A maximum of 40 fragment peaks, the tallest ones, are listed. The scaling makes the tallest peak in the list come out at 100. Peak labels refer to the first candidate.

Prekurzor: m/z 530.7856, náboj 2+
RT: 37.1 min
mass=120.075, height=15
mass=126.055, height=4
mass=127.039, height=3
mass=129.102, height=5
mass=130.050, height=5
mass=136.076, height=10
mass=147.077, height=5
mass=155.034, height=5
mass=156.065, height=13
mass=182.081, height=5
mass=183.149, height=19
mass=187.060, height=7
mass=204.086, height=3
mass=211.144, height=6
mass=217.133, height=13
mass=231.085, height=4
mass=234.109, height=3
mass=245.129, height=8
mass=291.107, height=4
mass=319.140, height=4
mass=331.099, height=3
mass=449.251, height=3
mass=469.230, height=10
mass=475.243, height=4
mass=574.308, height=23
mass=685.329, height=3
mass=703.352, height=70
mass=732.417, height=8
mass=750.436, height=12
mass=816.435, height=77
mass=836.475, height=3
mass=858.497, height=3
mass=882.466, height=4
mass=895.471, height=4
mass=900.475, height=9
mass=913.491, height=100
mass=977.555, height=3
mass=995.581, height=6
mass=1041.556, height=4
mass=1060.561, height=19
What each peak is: imm Y at 136.076; y1 at 182.081; int(PI-CO) at 183.149; int(PI) at 211.144; a2 at 217.133; b2 at 245.129; y2 at 319.140; y3 at 475.243; y4 at 574.308; y5 at 703.352; int(PIEVRH) at 732.417; y6 at 816.435; y7-H2O at 895.471; y7 at 913.491; parent at 1060.561
Proposed sequence: FPIEVRHY
Probability correct: 99%
Mods: none
Theoretical neutral mass: 1059.5502 Da
Share of listed intensity explained: 73%
Stretches of unproven order: none

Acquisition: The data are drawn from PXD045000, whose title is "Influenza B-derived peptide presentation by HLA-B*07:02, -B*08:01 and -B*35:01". Taxon: Homo sapiens. The peptides were not produced by a protease digestion step. The data come from Q Exactive.